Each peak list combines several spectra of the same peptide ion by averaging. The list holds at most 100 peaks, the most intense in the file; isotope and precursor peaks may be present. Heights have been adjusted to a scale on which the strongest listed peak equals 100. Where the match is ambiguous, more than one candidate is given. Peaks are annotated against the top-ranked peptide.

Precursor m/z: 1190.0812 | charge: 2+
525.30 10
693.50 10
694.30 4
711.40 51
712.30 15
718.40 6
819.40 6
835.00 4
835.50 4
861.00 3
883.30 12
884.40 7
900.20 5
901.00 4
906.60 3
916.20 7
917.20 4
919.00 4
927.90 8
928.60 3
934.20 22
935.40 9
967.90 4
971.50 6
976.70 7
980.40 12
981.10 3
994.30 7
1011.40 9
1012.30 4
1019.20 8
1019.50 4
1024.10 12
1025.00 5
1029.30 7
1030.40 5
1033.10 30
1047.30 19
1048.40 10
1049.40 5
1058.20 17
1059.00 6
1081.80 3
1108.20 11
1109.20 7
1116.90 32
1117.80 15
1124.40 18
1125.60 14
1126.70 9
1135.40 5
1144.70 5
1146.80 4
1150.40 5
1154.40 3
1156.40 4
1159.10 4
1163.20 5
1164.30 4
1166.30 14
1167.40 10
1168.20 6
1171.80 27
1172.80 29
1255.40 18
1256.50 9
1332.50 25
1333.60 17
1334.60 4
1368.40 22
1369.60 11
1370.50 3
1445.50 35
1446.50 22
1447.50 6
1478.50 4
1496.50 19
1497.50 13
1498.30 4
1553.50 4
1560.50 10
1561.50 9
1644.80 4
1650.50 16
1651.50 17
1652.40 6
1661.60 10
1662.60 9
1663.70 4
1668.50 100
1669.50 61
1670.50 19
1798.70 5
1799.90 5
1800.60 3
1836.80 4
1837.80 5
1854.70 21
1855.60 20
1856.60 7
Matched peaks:
y5: 525.30
y6 +W: 711.40
y8 +GD: 883.30
y9 +Q: 1011.40
y10 +L: 1124.40
y12 +HA: 1332.50
y13 +L: 1445.50
y14 +D: 1560.50
y15 +T: 1661.60
y16 +H: 1798.70
b8: 934.20
b9 +L: 1047.30
b11 +HA: 1255.40
b12 +L: 1368.40
b13 +Q: 1496.50
b14 +G: 1553.50
b15 +D: 1668.50
b16 +W: 1854.70
b18^2 +PL: 1033.10
b20^2 +PA: 1116.90
y9-NH3: 994.30
b8-H2O: 916.20
b10-H2O: 1166.30
b13-H2O: 1478.50
b15-H2O: 1650.50
a9: 1019.20
a10: 1156.40
y6+i: 712.30
y8+i: 884.40
y9+i: 1012.30
b9+i: 1048.40
y10+i: 1125.60
b10-H2O+i: 1167.40
b11+i: 1256.50
y12+i: 1333.60
b12+i: 1369.60
y13+i: 1446.50
b13+i: 1497.50
y14+i: 1561.50
y15+i: 1662.60
b15+i: 1669.50
b16+i: 1855.60
Top hit: YTGVC[Carbamidomethyl]HTDLHALQGDWPLPAK (0.99)
Calculated monoisotopic mass: 2378.1478 Da
Explained intensity: 65%
Species: Schizosaccharomyces pombe
Order taken from the database: Y1-C5, H10-A11, P17-L18, P19-A20

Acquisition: The biological source of the sample is Schizosaccharomyces pombe. Ion dissociation was performed by CID. Expect fragment mass errors of up to 0.5 m/z.